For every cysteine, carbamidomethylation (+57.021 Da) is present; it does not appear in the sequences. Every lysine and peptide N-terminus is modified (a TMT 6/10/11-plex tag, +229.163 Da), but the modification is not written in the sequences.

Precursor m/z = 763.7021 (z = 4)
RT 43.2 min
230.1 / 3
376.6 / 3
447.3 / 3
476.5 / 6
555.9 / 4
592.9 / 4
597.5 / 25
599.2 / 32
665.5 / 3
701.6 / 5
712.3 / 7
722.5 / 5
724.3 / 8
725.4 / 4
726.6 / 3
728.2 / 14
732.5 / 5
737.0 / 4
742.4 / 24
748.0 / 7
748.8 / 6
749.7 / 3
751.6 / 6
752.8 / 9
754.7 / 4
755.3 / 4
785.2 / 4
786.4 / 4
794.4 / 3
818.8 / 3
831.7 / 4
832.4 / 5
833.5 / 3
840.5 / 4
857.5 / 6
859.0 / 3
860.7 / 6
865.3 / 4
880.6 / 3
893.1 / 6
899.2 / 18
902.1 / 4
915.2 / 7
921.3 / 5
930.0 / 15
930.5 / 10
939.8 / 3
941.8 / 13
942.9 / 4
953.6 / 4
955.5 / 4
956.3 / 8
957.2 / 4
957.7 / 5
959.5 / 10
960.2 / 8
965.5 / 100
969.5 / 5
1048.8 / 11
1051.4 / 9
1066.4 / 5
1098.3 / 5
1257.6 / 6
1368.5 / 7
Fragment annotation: y6 2+ 597.5 | y9 3+ 599.2 | b5 786.4 | b6-NH3 840.5 | b6 857.5 | y3 880.6 | b13 2+ 930.0 | y10 2+ 955.5 | y12 2+ 1048.8 | b15 2+ 1051.4 | y13 2+ 1098.3 | b10 1257.6
Putative IDs:
  TQVNNAVSVDEKDIEAFKK: 99%
Formula: C124[13C]16H231N29[15N]4O41; Calculated mass: 3050.7423 Da; Cleavages seen: 8 of 18; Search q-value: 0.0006; Protein: PTS system mannose-specific EIIAB component (manX, P69799); Protein positions: 275-293; Taxon: Escherichia coli; Neutral mass: 3050.779 Da; Order taken from the database: T1-N5, S8-V9, E11-D13, I14-E15, F17-K19

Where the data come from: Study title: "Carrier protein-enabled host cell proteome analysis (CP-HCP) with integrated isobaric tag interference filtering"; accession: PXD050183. The sample was obtained from Escherichia coli. Proteins were digested with trypsin. Data were collected with CID fragmentation on Orbitrap Fusion. MS2 resolution: low (0.5 m/z tolerance).